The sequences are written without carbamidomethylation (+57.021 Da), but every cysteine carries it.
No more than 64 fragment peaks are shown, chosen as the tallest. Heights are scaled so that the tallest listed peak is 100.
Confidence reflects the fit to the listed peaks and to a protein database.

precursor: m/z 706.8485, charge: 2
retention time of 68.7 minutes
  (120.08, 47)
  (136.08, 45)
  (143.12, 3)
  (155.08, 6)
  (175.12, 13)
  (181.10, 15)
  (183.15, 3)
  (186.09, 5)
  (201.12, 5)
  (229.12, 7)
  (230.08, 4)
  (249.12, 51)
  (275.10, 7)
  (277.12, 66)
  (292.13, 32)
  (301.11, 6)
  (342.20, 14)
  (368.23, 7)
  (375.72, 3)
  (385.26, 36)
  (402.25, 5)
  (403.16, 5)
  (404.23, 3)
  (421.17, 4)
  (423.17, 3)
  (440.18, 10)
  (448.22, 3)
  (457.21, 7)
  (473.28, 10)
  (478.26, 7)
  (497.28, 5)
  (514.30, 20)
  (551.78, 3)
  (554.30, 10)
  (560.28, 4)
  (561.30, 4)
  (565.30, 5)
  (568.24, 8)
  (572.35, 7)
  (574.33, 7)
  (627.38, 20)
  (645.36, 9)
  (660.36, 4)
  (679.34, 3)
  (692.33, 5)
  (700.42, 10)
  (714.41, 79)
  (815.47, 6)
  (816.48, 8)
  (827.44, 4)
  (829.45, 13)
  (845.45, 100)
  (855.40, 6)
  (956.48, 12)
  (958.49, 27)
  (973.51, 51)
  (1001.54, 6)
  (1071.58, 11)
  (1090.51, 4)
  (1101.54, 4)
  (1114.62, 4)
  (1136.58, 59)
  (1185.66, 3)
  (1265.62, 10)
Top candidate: FEYQMSLEPIR
Certainty: high, 99%
Matched intensity: 72%; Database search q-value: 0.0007; Neutral mass: 1411.682 Da; Order not fixed by the main ion series: P9-I10
Fragment annotation:
y(1) 175.12
y(3) 385.26
y(4) 514.30
y(5) 627.38
y(6) 714.41
y(7) 845.45
y(8) 973.51
y(9) 1136.58
y(10) 1265.62
b(2) 277.12
b(3) 440.18
b(4) 568.24
y(3)-NH3 368.23
y(7)-H2O 827.44
y(8)-NH3 956.48
y(8)-H2O++ 478.26
y(9)-NH3++ 560.28
a(2) 249.12
int(SL) 201.12
int(YQ) 292.13
int(EYQ-H2O) 403.16
int(EYQ) 421.17
int(YQM) 423.17
imm F 120.08
imm Y 136.08
Probably mixed in: LDLLEEQVAGAVR [z=2] - b(2) 229.12, b(3) 342.20, y(4) 402.25, y(5) 473.28, y(6) 572.35, y(8) 829.45, y(9) 958.49, y(10) 1071.58

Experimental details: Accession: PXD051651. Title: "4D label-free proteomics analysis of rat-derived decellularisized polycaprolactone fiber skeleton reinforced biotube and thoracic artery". The sample under study is from Rattus norvegicus. The study profiles the proteins in two decellularized rat-derived scaffolds to judge their capacity to induce vascular regeneration as vascular grafts. It compares a decellularized polycaprolactone fiber skeleton reinforced biotube with decellularized thoracic artery using label-free proteomics. Sample details: material: decellularized polycaprolactone fiber reinforced biotube. For digestion, trypsin was used. The fragmentation method was HCD, and the measurements were made on Orbitrap Fusion.